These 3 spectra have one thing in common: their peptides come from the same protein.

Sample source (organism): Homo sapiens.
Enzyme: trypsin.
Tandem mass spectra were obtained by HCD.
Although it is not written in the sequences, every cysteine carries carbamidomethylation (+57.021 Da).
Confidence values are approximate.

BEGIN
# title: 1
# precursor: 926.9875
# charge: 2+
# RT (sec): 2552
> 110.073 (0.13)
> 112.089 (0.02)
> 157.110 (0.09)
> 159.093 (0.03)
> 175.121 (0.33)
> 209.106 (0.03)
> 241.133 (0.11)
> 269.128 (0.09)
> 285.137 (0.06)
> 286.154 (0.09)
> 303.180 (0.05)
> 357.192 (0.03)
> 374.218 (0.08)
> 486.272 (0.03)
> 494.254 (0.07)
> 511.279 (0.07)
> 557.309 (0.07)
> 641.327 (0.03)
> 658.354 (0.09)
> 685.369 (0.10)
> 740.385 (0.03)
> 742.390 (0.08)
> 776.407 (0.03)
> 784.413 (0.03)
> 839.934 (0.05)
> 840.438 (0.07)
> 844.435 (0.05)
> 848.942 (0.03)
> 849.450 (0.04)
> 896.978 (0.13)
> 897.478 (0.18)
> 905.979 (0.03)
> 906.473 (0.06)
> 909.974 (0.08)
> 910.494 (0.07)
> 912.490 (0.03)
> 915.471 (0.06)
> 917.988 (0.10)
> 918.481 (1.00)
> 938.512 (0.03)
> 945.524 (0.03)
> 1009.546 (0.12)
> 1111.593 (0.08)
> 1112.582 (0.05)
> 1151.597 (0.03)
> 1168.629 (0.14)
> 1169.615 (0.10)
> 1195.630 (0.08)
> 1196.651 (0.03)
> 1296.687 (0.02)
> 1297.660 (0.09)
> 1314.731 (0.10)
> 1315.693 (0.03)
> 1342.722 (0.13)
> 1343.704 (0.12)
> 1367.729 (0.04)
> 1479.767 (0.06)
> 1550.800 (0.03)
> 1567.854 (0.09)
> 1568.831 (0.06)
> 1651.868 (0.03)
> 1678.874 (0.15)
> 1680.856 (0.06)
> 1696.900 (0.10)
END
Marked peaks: [(175.121, "y(1)"), (303.180, "y(2)"), (374.218, "y(3)"), (511.279, "y(4)"), (658.354, "y(5)"), (844.435, "y(6)"), (915.471, "y(7)"), (1111.593, "y(9)"), (1296.687, "y(11)"), (784.413, "y(14)++"), (848.942, "y(15)++"), (286.154, "b(2)"), (486.272, "b(4)"), (557.309, "b(5)"), (685.369, "b(6)"), (742.390, "b(7)"), (938.512, "b(9)"), (1009.546, "b(10)"), (1195.630, "b(11)"), (1479.767, "b(13)"), (740.385, "b(13)++"), (1550.800, "b(14)"), (1678.874, "b(15)"), (839.934, "b(15)++"), (157.110, "y(1)-H2O"), (357.192, "y(3)-NH3"), (494.254, "y(4)-NH3"), (641.327, "y(5)-NH3"), (1151.597, "y(10)-NH3"), (840.438, "y(15)-NH3++"), (269.128, "b(2)-NH3"), (917.988, "prec-H2O++"), (918.481, "prec-NH3++"), (209.106, "int(HA)"), (285.137, "int(FH)"), (110.073, "imm. H"), (112.089, "imm. R-NH3"), (159.093, "imm. W"), (849.450, "y(15)++ isotope")]
Rank 1: RELSAQGPVAWFHAQR
Chance of being right: 0.99
Runners-up: none close

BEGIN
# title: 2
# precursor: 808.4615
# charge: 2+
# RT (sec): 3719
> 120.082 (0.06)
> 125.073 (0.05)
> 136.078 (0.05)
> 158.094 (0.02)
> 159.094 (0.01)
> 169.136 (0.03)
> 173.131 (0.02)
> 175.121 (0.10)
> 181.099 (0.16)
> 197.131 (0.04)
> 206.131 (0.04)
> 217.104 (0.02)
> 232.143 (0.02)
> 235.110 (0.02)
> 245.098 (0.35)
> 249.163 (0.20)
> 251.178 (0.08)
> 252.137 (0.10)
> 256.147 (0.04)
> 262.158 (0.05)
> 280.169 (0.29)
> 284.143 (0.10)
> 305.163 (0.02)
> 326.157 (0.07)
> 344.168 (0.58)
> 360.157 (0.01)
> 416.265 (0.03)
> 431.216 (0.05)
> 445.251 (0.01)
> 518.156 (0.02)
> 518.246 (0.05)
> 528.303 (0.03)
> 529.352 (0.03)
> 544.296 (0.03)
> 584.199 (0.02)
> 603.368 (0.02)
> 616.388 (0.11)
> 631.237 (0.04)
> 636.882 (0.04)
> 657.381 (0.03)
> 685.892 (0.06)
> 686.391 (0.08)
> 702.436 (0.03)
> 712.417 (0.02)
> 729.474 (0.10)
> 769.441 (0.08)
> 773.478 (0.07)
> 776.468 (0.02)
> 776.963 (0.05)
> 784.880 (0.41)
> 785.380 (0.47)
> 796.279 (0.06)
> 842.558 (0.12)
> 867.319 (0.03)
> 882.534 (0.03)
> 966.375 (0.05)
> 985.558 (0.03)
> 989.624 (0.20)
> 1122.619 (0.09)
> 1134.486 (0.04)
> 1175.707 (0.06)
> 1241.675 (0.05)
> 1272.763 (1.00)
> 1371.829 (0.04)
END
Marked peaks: [(175.121, "y(1)"), (232.143, "y(2)"), (416.265, "y(4)"), (529.352, "y(5)"), (616.388, "y(6)"), (729.474, "y(7)"), (842.558, "y(8)"), (989.624, "y(9)"), (1175.707, "y(10)"), (1272.763, "y(11)"), (636.882, "y(11)++"), (1371.829, "y(12)"), (245.098, "b(2)"), (344.168, "b(3)"), (158.094, "y(1)-NH3"), (181.099, "b(2)-CH4SO"), (280.169, "b(3)-CH4SO"), (326.157, "b(3)-H2O"), (217.104, "a(2)"), (776.468, "prec-CH4SO++"), (169.136, "int(PV-CO)"), (197.131, "int(PV)"), (256.147, "int(PW-CO)"), (284.143, "int(PW)"), (431.216, "int(PWF)"), (544.296, "int(PWFL)"), (657.381, "int(PWFLL)"), (120.082, "imm. F"), (159.094, "imm. W")]
Rank 1: M[+15.9949]PVPWFLLSLALGR
Chance of being right: 0.99
Runners-up: none close

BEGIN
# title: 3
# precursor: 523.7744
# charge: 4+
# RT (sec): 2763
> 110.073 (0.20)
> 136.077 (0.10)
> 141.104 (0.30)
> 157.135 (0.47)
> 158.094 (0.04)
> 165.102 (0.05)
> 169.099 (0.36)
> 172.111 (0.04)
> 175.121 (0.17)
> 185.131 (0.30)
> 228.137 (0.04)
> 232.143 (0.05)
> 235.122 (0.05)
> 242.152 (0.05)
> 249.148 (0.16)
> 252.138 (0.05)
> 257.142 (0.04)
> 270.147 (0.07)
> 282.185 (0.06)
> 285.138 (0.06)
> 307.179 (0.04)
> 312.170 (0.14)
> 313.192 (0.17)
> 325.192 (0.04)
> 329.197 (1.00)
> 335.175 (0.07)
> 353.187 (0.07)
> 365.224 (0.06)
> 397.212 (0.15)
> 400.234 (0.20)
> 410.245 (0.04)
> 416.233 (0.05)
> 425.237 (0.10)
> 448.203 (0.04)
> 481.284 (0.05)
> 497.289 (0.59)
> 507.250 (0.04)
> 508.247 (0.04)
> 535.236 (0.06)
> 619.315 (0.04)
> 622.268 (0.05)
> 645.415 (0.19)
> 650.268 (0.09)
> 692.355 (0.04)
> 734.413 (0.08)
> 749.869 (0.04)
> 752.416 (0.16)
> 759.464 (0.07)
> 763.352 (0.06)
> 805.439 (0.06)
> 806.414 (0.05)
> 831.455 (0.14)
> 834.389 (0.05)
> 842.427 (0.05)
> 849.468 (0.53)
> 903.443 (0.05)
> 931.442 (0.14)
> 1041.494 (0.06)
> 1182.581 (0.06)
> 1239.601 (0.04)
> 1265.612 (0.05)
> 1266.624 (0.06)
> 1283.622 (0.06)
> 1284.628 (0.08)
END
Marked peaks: [(175.121, "y(1)"), (232.143, "y(2)"), (329.197, "y(3)"), (165.102, "y(3)++"), (400.234, "y(4)"), (497.289, "y(5)"), (249.148, "y(5)++"), (752.416, "y(8)"), (849.468, "y(9)"), (425.237, "y(9)++"), (692.355, "y(13)++"), (749.869, "y(14)++"), (806.414, "y(15)++"), (185.131, "b(2)"), (313.192, "b(3)"), (410.245, "b(4)"), (481.284, "b(5)"), (158.094, "y(1)-NH3"), (312.170, "y(3)-NH3"), (831.455, "y(9)-H2O"), (416.233, "y(9)-H2O++"), (157.135, "a(2)"), (141.104, "int(PA-CO)"), (169.099, "int(PA)"), (235.122, "int(HP)"), (242.152, "int(LQ)"), (252.138, "int(PPG)"), (257.142, "int(FH-CO)"), (270.147, "int(TPA)"), (282.185, "int(PAL)"), (285.138, "int(FH)"), (353.187, "int(PPGT)"), (397.212, "int(PALD)"), (448.203, "int(YFH)"), (535.236, "int(SYFH)"), (110.073, "imm. H"), (136.077, "imm. Y")]
Rank 1: ALQPALDSYFHPPGTPAPGR
Chance of being right: 0.99
Runners-up: none close

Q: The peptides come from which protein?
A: Interleukin-17 receptor C (IL17RC, Q8NAC3).

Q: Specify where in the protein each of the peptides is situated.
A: MPVPWFLLSLALGR (1-14), RELSAQGPVAWFHAQR (623-638), ALQPALDSYFHPPGTPAPGR (758-777).

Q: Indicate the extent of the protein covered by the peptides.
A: Out of 791 residues, 50; that is 6%.